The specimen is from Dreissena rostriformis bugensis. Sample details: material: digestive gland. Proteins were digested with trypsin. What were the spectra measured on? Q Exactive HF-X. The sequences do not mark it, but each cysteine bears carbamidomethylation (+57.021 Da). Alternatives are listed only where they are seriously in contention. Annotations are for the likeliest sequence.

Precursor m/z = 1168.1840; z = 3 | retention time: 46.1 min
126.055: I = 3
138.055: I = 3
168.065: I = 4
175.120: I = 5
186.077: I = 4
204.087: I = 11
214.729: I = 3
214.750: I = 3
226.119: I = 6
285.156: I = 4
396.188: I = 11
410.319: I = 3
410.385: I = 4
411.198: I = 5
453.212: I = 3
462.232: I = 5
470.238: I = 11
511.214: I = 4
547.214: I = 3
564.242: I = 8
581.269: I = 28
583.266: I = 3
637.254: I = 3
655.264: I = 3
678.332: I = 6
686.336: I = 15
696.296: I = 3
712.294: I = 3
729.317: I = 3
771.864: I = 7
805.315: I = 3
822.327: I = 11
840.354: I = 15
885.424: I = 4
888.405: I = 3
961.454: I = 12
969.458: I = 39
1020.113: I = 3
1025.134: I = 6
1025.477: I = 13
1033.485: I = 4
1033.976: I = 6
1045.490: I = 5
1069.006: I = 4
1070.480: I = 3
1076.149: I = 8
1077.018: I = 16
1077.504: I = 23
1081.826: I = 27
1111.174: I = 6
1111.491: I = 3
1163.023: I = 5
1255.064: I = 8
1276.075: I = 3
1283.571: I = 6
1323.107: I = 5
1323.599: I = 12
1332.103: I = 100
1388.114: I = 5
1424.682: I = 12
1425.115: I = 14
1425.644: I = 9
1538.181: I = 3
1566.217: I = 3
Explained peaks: y1 175.120, y4 462.232, y10 1045.490, y13++ 686.336, y15++ 771.864, y19++ 969.458, y21++ 1033.485, y22++ 1077.018, y24++ 1163.023, y26++ 1255.064, y27++ 1283.571, y28++ 1332.103, y34+++ 1081.826, b7 655.264, b8 712.294, b9 840.354, y28-H2O++ 1323.107, y28-NH3++ 1323.599, b7-H2O 637.254, b9-H2O 822.327, int(PQ) 226.119, int(GVQ) 285.156, int(P[Oxidation]GPQ) 396.188, int(PQGQ) 411.198, int(P[Oxidation]GPQG) 453.212, int(PGPSGD) 511.214, int(P[Oxidation]GPQGQ) 581.269
Rank 1: DGSP[Oxidation]GPQGQPGPSGDSGAP[Oxidation]GPQGNP[Oxidation]GRP[Oxidation]GVQGETGER
Assignment confidence: 0.35
Close rivals: another sequence or form (prob. 0.65)